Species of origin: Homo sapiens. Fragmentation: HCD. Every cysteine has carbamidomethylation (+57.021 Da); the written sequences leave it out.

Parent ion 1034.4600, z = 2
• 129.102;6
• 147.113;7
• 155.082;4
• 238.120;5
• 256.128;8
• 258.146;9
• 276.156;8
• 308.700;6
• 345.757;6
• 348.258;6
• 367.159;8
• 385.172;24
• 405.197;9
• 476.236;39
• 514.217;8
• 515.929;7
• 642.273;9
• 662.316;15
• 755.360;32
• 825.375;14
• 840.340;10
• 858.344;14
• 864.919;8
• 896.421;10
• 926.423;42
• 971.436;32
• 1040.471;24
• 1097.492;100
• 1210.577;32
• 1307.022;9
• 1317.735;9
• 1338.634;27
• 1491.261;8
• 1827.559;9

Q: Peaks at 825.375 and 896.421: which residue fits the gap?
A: Observed 71.046, residue mass 71.037, matched to alanine (A).

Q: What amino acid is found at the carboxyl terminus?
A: That is lysine (K).

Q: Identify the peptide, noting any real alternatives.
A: SEPGTEEGAIGGSAYWAEEK
Chance of being right: 0.99
Other possibilities: none close

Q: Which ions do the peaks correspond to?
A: 129.102 (y1-H2O), 147.113 (y1), 155.082 (internal PG), 238.120 (internal PGT-H2O), 256.128 (internal PGT), 258.146 (y2-H2O), 276.156 (y2), 385.172 (internal EPGT), 405.197 (y3), 476.236 (y4), 514.217 (internal PGTEE), 662.316 (y5), 825.375 (y6), 840.340 (b9-H2O), 858.344 (b9), 896.421 (y7), 926.423 (y18^2+), 971.436 (b10), 1040.471 (y9), 1097.492 (y10), 1210.577 (y11), 1338.634 (y13)

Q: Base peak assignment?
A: The ion at m/z 1097.492 is y10, corresponding to the last 10 residues (GGSAYWAEEK), charge 1+.

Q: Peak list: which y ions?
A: y1, y2, y3, y4, y5, y6, y7, y9, y10, y11, y13 and y18.